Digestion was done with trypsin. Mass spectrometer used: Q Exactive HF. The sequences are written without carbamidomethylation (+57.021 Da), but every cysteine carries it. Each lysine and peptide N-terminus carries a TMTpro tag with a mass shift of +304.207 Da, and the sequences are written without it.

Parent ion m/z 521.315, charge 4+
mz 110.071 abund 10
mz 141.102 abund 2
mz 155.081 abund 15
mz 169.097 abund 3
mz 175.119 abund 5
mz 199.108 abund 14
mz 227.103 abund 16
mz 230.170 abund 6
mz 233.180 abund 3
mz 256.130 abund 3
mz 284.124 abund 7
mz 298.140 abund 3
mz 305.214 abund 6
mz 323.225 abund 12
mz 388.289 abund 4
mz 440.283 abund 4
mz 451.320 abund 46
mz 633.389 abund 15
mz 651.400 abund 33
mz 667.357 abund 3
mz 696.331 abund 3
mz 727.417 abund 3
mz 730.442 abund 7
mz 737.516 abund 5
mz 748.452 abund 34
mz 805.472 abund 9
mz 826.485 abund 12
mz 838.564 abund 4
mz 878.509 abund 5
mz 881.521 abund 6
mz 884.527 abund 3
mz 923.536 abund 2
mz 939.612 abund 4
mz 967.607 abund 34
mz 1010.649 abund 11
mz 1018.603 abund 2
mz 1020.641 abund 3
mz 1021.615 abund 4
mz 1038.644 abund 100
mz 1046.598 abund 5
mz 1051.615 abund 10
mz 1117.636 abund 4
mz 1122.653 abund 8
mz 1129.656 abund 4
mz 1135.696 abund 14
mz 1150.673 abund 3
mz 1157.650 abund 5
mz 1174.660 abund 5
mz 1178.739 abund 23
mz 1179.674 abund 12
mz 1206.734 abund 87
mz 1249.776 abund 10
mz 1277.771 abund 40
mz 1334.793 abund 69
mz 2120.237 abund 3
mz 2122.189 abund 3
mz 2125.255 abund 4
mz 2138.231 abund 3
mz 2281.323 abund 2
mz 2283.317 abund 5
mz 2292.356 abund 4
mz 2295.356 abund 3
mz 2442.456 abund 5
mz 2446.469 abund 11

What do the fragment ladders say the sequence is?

The precursor ion (m/z 521.315, charge 4+) has a neutral mass of 2081.231 Da.

We read the y series from the C-terminus, starting from water plus a proton (19.018):
y1 451.320: +432.302 = K(+304.21)
y3 651.400: +200.080 = maybe A + E; order not shown
y4 748.452: +97.052 = P
y5 805.472: +57.020 = G
How far from the last y ion to MH+? 1276.77 = an unassigned stretch

Here is the b series, read from the N-terminus and starting from a proton (1.007):
b1 737.516: +736.509 = K(+304.21) with the terminal +304.21
b2 838.564: +101.048 = T
b3 967.607: +129.043 = E
b4 1038.644: +71.037 = A
b5 1135.696: +97.052 = P
b6 1206.734: +71.038 = A
b7 1277.771: +71.037 = A
b8 1334.793: +57.022 = G

Result: KTEAPAAGP<gap 200.080>K, incomplete where a mass is shown.

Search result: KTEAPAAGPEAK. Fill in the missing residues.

200.080: EA, 200.080 by calculation
Its calculated mass is 2081.230 Da, and the precursor gives 2081.231.

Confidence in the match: 99%
Peak identities:
* 451.320 = y1 +K
* 651.400 = y3 +EA
* 748.452 = y4 +P
* 805.472 = y5 +G
* 737.516 = b1 +K
* 838.564 = b2 +T
* 967.607 = b3 +E
* 1038.644 = b4 +A
* 1135.696 = b5 +P
* 1206.734 = b6 +A
* 1277.771 = b7 +A
* 1334.793 = b8 +G
* 633.389 = y3-H2O
* 730.442 = y4-H2O
* 1020.641 = b4-H2O
* 1021.615 = b4-NH3
* 939.612 = a3
* 1010.649 = a4
* 1178.739 = a6
* 1249.776 = a7
* 141.102 = internal-AP-CO
* 155.081 = internal-GP
* 169.097 = internal-AP
* 199.108 = internal-PE-CO
* 227.103 = internal-PE
* 284.124 = internal-GPE
* 298.140 = internal-EAP
* 305.214 = cleaved tag